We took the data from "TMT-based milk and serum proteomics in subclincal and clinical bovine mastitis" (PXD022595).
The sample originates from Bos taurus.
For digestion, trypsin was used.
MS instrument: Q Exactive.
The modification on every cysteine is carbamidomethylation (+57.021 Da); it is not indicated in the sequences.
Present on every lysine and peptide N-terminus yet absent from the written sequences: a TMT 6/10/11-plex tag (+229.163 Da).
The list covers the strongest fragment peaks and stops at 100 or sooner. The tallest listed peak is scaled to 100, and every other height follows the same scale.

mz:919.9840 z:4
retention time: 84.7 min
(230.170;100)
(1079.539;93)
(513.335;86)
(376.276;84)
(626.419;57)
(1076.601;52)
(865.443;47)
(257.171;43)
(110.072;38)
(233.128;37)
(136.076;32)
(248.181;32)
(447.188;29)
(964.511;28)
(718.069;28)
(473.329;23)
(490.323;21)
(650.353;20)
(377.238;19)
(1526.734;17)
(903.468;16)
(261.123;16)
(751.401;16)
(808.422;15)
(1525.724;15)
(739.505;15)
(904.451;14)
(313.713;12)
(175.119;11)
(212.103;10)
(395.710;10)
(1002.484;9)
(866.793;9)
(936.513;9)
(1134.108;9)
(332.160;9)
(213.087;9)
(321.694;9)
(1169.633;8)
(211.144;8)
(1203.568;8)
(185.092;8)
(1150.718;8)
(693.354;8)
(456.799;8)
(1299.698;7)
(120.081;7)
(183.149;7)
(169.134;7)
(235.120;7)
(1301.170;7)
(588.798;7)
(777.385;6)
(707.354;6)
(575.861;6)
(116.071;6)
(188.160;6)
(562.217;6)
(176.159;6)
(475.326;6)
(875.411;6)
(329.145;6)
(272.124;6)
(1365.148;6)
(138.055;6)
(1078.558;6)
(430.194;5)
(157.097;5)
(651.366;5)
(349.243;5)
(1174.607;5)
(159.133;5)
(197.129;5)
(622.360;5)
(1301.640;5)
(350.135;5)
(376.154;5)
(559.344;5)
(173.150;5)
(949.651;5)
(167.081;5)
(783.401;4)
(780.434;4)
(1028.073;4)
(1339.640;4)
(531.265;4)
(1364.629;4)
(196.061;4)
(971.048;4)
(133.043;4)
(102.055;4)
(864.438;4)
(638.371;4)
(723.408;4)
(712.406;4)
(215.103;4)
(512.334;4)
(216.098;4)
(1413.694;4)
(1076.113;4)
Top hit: FLCTGGVDPYADPNTCKGDSGGPLIIHK, probability 99%
Modified residues: only the fixed ones
Elemental formula: C154[13C]12H261N38[15N]3O48S2
Mass error: +1.9 ppm
Matched intensity: 77%
Backbone bonds with an ion: 19 of 27
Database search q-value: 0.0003
Protein match: Complement factor B (CFB, P81187)
Residues the ladder does not order: P9-Y10, T15-D19, S20-G22, P23-L24
Marked peaks: 376.276 = y(1); 513.335 = y(2); 257.171 = y(2)++; 626.419 = y(3); 313.713 = y(3)++; 739.505 = y(4); 475.326 = y(6)++; 1150.718 = y(9); 575.861 = y(9)++; 971.048 = y(14)++; 1028.073 = y(15)++; 1076.601 = y(16)++; 718.069 = y(16)+++; 1134.108 = y(17)++; 1169.633 = y(18)++; 1299.698 = y(20)++; 866.793 = y(20)+++; 377.238 = b(1); 490.323 = b(2); 650.353 = b(3); 751.401 = b(4); 808.422 = b(5); 865.443 = b(6); 964.511 = b(7); 1079.539 = b(8); 1525.724 = b(12); 1364.629 = b(22)++; 349.243 = a(1); 622.360 = a(3); 723.408 = a(4); 936.513 = a(7); 157.097 = int(GV); 183.149 = int(PL-CO); 185.092 = int(DP-CO); 211.144 = int(PL); 212.103 = int(PN); 213.087 = int(DP); 215.103 = int(VD); 216.098 = int(NT); 233.128 = int(PY-CO); 261.123 = int(PY); 272.124 = int(GVD); 329.145 = int(GGVD); 332.160 = int(PYA); 350.135 = int(YAD); 447.188 = int(DPYA); 110.072 = imm H; 120.081 = imm F; 133.043 = imm C(cam); 136.076 = imm Y; 230.170 = tag ion; 1526.734 = b(12) isotope